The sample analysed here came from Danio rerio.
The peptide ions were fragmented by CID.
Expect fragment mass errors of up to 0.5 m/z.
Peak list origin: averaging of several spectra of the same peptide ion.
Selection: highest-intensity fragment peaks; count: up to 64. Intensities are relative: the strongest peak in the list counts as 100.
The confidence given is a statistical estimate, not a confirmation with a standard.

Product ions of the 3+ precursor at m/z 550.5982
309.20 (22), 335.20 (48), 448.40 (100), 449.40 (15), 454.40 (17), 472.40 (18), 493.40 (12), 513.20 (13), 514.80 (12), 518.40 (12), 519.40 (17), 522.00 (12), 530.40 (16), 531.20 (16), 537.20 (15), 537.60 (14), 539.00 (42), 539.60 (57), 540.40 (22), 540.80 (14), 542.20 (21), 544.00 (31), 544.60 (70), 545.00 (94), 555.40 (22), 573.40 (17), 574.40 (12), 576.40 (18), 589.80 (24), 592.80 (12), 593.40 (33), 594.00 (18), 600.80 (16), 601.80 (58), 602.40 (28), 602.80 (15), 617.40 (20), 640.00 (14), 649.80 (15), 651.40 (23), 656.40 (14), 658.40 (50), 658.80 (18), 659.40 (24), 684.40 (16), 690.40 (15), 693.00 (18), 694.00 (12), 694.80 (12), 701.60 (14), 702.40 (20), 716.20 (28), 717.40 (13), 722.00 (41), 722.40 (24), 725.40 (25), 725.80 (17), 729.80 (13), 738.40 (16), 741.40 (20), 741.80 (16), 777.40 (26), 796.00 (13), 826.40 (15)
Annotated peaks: 335.20 [y2]; 448.40 [y3]; 576.40 [y4]; 690.40 [y5]; 539.60 [y8++]; 589.80 [y9++]; 725.40 [y12++]; 472.40 [b5]; 573.40 [b6]; 702.40 [b7]; 601.80 [b11++]; 658.40 [b12++]; 738.40 [b13++]; 555.40 [b6-H2O]; 545.00 [parent-H2O+++]; 449.40 [y3 iso1]
Best match: VTGTLTEEENQLC[Carbamidomethyl]R
Probability correct: 0.99
Mods: carbamidomethylation on C13
Molecular formula: C66H112N20O27S
Share of listed intensity explained: 39%
Bond coverage: 9 of 13
Residues whose order the peaks leave open: V1-T2, G3-L5